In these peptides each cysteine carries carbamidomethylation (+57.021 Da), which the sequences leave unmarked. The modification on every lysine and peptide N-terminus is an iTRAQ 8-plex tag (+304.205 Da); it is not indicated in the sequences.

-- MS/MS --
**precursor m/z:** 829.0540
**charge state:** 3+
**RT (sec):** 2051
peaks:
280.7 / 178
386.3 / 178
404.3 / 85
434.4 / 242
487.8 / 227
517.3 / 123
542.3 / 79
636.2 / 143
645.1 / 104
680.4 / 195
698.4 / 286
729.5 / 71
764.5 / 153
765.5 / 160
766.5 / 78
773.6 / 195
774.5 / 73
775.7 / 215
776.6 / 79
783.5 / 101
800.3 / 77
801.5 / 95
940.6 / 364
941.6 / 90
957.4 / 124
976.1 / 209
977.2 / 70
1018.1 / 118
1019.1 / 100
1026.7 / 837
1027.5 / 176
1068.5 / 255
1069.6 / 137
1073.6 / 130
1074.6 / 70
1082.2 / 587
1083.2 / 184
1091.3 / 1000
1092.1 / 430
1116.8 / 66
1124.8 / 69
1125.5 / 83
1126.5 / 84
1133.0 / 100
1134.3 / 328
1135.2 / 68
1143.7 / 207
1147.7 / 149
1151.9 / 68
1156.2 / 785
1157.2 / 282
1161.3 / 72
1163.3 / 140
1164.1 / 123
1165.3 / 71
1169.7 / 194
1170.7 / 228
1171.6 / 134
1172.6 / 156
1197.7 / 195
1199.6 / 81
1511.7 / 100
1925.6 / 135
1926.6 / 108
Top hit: ETYIEQEQGENANDRNDR
Chance of being right: 99%
Competing matches: none found
Molecular formula: C93[13C]7H157N32[15N]O41; Intensity explained: 45%; Bond coverage: 10 of 17; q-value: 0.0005; Source protein: DIS3 homolog, exosome endoribonuclease and 3'-5' exoribonuclease (Dis3, F7EPZ4); Location: 199-216; Precursor neutral mass: 2484.140 Da; Residues the ladder does not order: I4-E5, Q8-E10, N11-D14, N16-D17
Ion assignments: {"280.7": "y4^2", "386.3": "y3-18", "404.3": "y3", "434.4": "b1", "487.8": "y8^2", "517.3": "b2-18", "542.3": "y4-18", "645.1": "y11^2", "680.4": "b3-18", "698.4": "b3", "764.5": "y13-18^2", "773.6": "y13^2", "783.5": "a4", "940.6": "b5", "941.6": "b5 iso1", "957.4": "y8-17", "976.1": "y16^2", "1026.7": "y17^2", "1068.5": "b6", "1069.6": "b6 iso1", "1156.2": "b17^2", "1169.7": "a7", "1197.7": "b7", "1511.7": "b10"}

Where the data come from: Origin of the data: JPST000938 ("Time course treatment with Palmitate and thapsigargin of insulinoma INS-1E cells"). Sample origin: Rattus rattus. Sample details: material: INS-1E insulinoma cells; strain: INS-1E. Digestion enzyme: trypsin. Spectra from LTQ Orbitrap Velos, fragmentation method CID. The fragment scans are low resolution (about ±0.5 m/z).